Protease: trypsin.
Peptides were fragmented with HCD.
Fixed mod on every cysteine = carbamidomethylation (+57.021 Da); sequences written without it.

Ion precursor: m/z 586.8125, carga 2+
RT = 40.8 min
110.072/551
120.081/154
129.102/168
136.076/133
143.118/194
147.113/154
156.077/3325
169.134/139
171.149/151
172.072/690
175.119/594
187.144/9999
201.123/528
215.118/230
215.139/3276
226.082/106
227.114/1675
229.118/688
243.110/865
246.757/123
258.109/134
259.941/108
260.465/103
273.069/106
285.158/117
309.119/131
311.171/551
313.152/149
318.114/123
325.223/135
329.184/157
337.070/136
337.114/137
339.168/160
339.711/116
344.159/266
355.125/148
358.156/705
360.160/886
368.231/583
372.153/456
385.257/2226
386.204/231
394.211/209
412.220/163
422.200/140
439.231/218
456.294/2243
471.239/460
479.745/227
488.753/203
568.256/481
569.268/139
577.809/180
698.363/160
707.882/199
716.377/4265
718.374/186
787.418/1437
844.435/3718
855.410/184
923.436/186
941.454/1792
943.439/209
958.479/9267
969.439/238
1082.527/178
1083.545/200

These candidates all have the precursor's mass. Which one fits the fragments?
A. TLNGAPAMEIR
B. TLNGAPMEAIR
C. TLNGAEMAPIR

C.

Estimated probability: 99%
Fragment assignments:
* 172.07 = internal-NG
* 175.12 = y1
* 187.14 = a2
* 215.14 = b2
* 243.11 = internal-NGA
* 258.11 = internal-GAE
* 285.16 = internal-LNG
* 311.17 = b3-H2O
* 329.18 = b3
* 368.23 = y3-NH3
* 372.15 = internal-NGAE
* 385.26 = y3
* 386.20 = b4
* 394.21 = y7(2+)
* 439.23 = b5-H2O
* 456.29 = y4
* 479.75 = y9(2+)
* 577.81 = prec-H2O(2+)
* 698.36 = y6-H2O
* 716.38 = y6
* 787.42 = y7
* 844.44 = y8
* 941.45 = y9-NH3
* 958.48 = y9